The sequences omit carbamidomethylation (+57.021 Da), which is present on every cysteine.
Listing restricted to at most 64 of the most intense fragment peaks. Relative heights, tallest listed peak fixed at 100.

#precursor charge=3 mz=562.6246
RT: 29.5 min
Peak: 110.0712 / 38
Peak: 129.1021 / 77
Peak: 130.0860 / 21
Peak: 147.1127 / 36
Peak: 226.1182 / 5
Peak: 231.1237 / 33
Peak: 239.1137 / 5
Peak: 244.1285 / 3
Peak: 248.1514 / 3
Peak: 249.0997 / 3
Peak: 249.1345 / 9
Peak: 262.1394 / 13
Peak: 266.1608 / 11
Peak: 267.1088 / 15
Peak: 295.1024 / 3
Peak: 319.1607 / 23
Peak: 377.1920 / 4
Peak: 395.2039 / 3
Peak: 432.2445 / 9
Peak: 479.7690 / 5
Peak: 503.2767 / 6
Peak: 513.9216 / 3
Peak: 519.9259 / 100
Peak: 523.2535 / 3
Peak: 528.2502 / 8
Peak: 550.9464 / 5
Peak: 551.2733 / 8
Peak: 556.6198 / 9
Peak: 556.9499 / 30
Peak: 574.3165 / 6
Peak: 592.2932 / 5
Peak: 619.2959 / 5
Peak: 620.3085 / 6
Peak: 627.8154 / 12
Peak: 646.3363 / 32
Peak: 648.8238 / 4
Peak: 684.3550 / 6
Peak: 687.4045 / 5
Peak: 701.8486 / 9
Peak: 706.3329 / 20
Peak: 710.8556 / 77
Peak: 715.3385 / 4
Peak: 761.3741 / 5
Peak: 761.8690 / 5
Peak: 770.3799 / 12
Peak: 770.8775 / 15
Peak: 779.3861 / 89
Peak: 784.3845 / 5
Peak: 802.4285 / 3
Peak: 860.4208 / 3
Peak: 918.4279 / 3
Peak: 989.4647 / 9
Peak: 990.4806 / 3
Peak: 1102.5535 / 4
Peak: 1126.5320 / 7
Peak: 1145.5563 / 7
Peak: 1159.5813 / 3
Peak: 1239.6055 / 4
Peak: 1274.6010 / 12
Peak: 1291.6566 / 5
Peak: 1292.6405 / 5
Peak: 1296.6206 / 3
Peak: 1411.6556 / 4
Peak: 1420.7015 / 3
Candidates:
  KHEGFERDLAALGDK, 99%
Chemical formula: C73H116N22O24 | Theoretical neutral mass: 1684.8533 Da | Cleavages seen: 12 of 14 | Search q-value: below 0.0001 | Measured neutral mass: 1684.852 Da
Peak assignments: y14+++ = 519.9259; y14++ = 779.3861; y13++ = 710.8556; y1-H2O = 129.1021; Imm-H = 110.0712; y1 = 147.1127; y12++ = 646.3363; parent-NH3+++ = 556.9499; y3 = 319.1607; y1-NH3 = 130.0860; internal HE = 267.1088; y14-NH3++ = 770.8775; y2 = 262.1394; b14++ = 770.3799; b11++ = 627.8154; b2 = 266.1608; y4 = 432.2445; parent-H2O+++ = 556.6198; y13-H2O++ = 701.8486; b2-NH3 = 249.1345; y5 = 503.2767; b12++ = 684.3550; y6 = 574.3165; internal HE-CO = 239.1137; y12 = 1291.6566; b11-NH3++ = 619.2959; y9++ = 479.7690; b10++ = 592.2932; b14-NH3++ = 761.8690; y7 = 687.4045; b14-H2O++ = 761.3741; b3-H2O = 377.1920; b3 = 395.2039; y13 = 1420.7015; y2-H2O = 244.1285; y8 = 802.4285; internal HE-H2O = 249.0997; b2-H2O = 248.1514

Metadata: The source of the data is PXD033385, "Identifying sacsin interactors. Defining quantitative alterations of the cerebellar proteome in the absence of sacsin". The study covers Homo sapiens and Mus musculus. The protease here was trypsin. The data were collected using HCD fragmentation.